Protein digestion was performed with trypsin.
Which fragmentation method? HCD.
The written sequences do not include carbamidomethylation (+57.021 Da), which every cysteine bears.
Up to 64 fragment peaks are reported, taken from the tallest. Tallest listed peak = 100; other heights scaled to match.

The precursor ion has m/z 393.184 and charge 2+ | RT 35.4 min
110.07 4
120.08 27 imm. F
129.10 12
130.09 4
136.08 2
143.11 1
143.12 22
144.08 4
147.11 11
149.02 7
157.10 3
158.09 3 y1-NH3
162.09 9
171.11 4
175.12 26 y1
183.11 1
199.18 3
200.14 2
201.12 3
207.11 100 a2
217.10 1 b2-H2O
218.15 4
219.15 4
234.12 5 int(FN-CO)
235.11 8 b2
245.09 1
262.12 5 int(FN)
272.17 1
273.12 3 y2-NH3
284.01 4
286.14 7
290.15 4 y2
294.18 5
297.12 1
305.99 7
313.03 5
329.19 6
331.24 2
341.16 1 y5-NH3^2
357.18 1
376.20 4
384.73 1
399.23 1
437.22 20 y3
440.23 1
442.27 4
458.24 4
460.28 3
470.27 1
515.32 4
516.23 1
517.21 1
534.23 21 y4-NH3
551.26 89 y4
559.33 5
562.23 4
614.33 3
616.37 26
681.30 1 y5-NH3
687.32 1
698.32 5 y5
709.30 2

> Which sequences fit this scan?
1. SFNFDR | 0.99

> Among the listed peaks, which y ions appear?
y1, y2, y3, y4 and y5.